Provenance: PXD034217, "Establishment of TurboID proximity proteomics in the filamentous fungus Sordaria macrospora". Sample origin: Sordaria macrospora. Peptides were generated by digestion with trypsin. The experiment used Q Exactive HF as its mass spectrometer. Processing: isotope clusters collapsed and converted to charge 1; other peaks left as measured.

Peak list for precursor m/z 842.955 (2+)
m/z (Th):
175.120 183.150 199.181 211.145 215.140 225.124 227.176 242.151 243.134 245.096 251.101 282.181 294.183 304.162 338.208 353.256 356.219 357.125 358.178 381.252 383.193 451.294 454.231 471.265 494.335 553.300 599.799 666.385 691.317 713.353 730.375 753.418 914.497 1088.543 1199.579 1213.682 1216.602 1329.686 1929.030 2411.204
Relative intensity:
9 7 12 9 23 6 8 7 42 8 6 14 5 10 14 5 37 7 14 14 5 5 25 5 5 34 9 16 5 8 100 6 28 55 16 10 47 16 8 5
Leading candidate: EILIQC[Propionamide]ALPSLEER
Confidence: 0.75
Alternative assignments: something unlisted, probability 0.25
Peak assignments: y(6) at 730.38; y(9) at 1088.54; y(10) at 1216.60; b(2) at 243.13; b(3) at 356.22; y(8) at 914.50; a(2) at 215.14; y(10)-17 at 1199.58; y(11) at 1329.69; b(3)-18 at 338.21; int ALP at 282.18; int IL-28 at 199.18; y(2) at 304.16; int LP at 211.15; y(10)-18^2 at 599.80; y(1) at 175.12; int IL at 227.18; y(6)-17 at 713.35; int IQ at 242.15; int LP-28 at 183.15; b(2)-18 at 225.12; b(4)-18 at 451.29